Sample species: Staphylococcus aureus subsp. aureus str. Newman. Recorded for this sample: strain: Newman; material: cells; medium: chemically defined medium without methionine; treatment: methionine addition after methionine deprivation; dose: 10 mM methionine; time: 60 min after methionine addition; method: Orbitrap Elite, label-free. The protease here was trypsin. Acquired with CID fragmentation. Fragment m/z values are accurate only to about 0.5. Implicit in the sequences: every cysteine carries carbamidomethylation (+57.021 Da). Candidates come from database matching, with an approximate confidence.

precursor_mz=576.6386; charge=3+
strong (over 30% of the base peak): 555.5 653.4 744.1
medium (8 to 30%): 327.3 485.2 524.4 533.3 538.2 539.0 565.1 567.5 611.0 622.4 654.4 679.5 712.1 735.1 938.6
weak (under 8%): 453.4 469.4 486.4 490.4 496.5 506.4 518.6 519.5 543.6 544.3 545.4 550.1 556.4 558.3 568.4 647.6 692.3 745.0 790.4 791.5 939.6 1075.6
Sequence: LQEHAIVM[Oxidation]HPAPVNR (confident, 99%)
Chemical formula: C75H122N24O21S
Precursor mass error: +0.2 ppm
Bond coverage: 8 of 14
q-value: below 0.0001
From protein: Aspartate carbamoyltransferase catalytic subunit (pyrB, A6QGA1)
Residues: 243-257
Organism: Staphylococcus aureus
Order not shown by the fragments: L1-Q2, A5-I6, P10-A11, P12-R15
Ions assigned: 327.3 = y6++ | 453.4 = y12+++ | 469.4 = y8++ | 485.2 = y4 | 496.5 = y13+++ | 538.2 = b9++ or y5-H2O | 611.0 = y11++ | 622.4 = b11++ | 653.4 = y6 | 654.4 = y6 isotope | 679.5 = y12++ | 692.3 = b6 | 735.1 = y13-H2O++ | 744.1 = y13++ | 790.4 = y7 | 938.6 = b8 | 939.6 = b8 isotope | 1075.6 = b9